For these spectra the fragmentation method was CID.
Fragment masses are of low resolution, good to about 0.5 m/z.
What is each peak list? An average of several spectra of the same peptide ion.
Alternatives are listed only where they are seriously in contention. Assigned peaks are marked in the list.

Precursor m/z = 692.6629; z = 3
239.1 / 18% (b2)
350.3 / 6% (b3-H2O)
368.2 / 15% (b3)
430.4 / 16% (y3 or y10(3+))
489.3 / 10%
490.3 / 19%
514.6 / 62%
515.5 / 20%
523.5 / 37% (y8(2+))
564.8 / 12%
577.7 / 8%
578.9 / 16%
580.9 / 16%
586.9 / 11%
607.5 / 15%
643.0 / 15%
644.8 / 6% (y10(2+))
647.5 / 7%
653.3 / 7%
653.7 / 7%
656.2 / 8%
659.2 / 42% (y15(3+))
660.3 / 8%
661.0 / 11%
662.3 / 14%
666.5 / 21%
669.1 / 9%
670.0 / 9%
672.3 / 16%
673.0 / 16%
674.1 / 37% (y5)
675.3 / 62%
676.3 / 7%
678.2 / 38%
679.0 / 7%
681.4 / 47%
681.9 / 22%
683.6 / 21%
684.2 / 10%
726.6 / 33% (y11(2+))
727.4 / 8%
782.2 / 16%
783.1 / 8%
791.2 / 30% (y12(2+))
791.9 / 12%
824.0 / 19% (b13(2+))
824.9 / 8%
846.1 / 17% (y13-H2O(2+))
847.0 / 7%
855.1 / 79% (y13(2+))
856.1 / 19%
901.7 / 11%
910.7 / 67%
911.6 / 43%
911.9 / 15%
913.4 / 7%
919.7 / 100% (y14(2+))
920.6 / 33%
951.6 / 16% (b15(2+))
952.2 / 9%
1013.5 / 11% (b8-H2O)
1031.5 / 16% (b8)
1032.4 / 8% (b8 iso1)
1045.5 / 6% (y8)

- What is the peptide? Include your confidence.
  1) THEKEYKDQNEEDVRR, near certain

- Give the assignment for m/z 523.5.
  Ion y8(2+) is the peak at m/z 523.5: the last 8 residues (QNEEDVRR), charge 2+.

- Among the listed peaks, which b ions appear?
  b2, b3, b8, b13 and b15.

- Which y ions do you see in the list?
  y5, y8, y10, y11, y12, y13, y14 and y15.